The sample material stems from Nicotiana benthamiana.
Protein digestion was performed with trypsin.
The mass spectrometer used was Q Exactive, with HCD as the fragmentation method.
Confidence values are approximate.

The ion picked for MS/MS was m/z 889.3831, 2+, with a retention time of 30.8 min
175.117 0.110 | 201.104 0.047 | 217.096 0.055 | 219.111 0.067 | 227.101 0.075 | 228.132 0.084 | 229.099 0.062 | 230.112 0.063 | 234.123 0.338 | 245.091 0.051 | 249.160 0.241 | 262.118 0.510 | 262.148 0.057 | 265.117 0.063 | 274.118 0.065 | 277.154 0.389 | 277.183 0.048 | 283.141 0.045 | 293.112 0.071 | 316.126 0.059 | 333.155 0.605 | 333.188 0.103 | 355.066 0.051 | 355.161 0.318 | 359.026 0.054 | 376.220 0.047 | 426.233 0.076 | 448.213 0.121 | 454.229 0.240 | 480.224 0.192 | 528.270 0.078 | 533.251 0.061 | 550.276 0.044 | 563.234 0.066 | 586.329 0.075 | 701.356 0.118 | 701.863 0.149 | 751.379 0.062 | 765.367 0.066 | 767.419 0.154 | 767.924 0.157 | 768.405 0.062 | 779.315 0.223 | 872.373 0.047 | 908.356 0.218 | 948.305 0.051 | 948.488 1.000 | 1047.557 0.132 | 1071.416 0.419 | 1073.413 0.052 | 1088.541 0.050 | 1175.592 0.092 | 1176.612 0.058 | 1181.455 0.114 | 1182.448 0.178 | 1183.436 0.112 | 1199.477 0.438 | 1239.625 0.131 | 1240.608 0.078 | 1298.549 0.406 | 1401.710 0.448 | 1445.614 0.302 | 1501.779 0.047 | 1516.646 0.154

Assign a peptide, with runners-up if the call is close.
NFAFVQYESEDDASR
Certainty: 99%
Not ruled out: none found

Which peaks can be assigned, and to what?
175.117 (y1), 219.111 (int(FA)), 228.132 (int(VQ)), 234.123 (a2), 245.091 (b2-NH3), 262.118 (b2), 262.148 (y2), 265.117 (int(YE-CO)), 293.112 (int(YE)), 316.126 (b3-NH3), 333.155 (b3), 333.188 (y3), 448.213 (y4), 480.224 (b4), 563.234 (y5), 779.315 (y7), 908.356 (y8), 1071.416 (y9), 1181.455 (y10-H2O), 1182.448 (y10-NH3), 1199.477 (y10), 1298.549 (y11)

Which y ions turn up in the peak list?
y1, y2, y3, y4, y5, y7, y8, y9, y10 and y11.

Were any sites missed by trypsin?
No, none.

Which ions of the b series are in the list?
b2, b3 and b4.